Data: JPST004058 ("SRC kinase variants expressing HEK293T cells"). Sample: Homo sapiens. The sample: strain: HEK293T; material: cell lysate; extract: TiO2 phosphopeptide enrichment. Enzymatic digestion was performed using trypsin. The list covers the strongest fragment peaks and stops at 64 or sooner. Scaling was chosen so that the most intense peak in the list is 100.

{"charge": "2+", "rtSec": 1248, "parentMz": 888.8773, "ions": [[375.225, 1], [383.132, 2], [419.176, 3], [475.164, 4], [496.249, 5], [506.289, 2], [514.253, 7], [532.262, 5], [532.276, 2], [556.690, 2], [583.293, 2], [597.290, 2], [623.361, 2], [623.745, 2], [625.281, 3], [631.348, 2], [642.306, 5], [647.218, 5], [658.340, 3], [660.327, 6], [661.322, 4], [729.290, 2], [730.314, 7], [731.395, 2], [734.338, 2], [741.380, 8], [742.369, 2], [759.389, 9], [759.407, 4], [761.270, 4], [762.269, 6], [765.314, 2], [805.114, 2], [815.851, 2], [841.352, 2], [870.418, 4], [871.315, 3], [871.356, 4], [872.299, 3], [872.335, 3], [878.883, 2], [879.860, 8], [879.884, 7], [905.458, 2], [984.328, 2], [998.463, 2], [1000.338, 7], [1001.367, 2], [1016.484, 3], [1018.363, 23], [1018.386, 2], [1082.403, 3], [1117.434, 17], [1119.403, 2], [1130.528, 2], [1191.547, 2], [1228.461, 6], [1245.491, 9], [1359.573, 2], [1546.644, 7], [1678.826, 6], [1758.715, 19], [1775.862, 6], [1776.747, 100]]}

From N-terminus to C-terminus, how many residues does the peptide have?
It has 15 residues.

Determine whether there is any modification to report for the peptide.
Modified: yes (phosphorylation on Y13).

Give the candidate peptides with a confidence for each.
ETSTLQVEQNGDY[Phospho]GR
Estimated confidence: very high, 99%

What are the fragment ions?
- b4, 419.176
- y3, 475.164
- b5-18, 514.253
- b5, 532.262
- b6-18, 642.306
- y5, 647.218
- b6, 660.327
- y12^2, 730.314
- a7, 731.395
- b7-18, 741.380
- b7-17, 742.369
- b7, 759.389
- y6, 761.270
- y13-17^2, 765.314
- y14-17^2, 815.851
- b8-18, 870.418
- y7-18, 871.315
- y7-17, 872.299
- precursor-18^2, 879.860
- y8-18, 1000.338
- b9, 1016.484
- y8, 1018.363
- y9, 1117.434
- b10, 1130.528
- y10-17, 1228.461
- y10, 1245.491
- y13, 1546.644
- precursor, 1776.747